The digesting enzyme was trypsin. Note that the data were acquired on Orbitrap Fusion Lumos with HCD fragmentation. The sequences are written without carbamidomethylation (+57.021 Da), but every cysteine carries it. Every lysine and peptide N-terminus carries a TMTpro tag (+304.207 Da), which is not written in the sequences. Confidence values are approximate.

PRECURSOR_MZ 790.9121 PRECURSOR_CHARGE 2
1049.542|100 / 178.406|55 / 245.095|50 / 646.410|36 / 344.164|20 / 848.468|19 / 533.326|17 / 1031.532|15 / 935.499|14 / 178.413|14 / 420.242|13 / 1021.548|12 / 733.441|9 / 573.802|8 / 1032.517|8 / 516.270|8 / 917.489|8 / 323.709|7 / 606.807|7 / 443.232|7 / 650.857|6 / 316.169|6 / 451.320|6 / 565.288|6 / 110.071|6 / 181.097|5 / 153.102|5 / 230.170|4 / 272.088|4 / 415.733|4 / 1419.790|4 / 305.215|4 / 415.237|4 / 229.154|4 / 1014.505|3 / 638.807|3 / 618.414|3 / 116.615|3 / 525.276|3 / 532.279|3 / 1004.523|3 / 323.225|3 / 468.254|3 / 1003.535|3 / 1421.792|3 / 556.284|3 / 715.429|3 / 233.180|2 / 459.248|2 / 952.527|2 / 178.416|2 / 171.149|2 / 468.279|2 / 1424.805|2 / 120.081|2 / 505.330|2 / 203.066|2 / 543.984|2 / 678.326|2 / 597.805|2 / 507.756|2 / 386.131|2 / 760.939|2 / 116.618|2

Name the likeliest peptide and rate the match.
#1 DLISDSNPM[Oxidation]VVA (almost certain)

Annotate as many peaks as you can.
- int SD, 203.066
- int PM[Oxidation], 245.095
- intact tag, 305.215
- int PM[Oxidation]V, 344.164
- b1, 420.242
- int PM[Oxidation]VV, 443.232
- y5-CH4SO, 468.279
- a2, 505.330
- y5, 532.279
- b2, 533.326
- a3, 618.414
- b3, 646.410
- b4-H2O, 715.429
- b4, 733.441
- b5, 848.468
- b6-H2O, 917.489
- b6, 935.499
- a7, 1021.548
- b7-H2O, 1031.532
- b7-NH3, 1032.517
- b7, 1049.542

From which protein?
AP-1 complex subunit beta-1 (AP1B1, Q10567), residues 167 to 178.

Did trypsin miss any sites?
The peptide contains none.

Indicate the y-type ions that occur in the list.
y5.